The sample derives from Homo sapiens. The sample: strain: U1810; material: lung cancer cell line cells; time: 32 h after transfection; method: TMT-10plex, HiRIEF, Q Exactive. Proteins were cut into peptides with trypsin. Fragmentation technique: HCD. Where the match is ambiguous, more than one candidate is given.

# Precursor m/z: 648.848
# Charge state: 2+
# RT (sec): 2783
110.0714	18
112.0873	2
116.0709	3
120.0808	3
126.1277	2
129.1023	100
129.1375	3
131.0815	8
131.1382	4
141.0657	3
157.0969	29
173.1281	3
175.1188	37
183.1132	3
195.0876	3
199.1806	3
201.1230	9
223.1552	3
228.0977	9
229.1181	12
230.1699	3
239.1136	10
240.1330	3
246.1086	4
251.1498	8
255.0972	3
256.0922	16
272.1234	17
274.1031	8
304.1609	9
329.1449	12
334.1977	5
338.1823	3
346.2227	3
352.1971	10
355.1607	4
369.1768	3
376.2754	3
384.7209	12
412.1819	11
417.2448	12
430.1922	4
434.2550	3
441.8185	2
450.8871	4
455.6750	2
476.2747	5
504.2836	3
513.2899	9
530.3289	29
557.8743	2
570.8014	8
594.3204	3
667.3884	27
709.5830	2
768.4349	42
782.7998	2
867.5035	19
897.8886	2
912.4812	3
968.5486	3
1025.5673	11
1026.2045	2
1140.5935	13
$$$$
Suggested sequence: [Carbamyl]-IDGTVTHLLER
Probability: 99%
Modifications: carbamylation on the N-terminus | Molecular formula: C55H93N17O19 | Calculated mass: 1295.6834 Da | Cleavages seen: 10 of 10 | Residues the ladder does not order: none
Assignments: a1 = 129.1023 | y6 = 768.4349 | y1 = 175.1188 | b1 = 157.0969 | y4 = 530.3289 | y5 = 667.3884 | y7 = 867.5035 | H immonium = 110.0714 | b2 = 272.1234 | int(DGT-H2O) = 256.0922 | y10 = 1140.5935 | y6 2+ = 384.7209 | y3 = 417.2448 | b3 = 329.1449 | y9 = 1025.5673 | b4-H2O = 412.1819 | int(THL) = 352.1971 | int(TH) = 239.1136 | int(TV) = 201.1230 | y9 2+ = 513.2899 | y2 = 304.1609 | int(DGT) = 274.1031 | int(HL) = 251.1498 | y10 2+ = 570.8014 | y5 2+ = 334.1977 | b4 = 430.1922 | y8 = 968.5486 | int(VTH) = 338.1823 | y9-H2O 2+ = 504.2836 | y7 2+ = 434.2550 | int(TV-H2O) = 183.1132 | int(HL-CO) = 223.1552 | int(TV-CO) = 173.1281 | R-NH3 immonium = 112.0873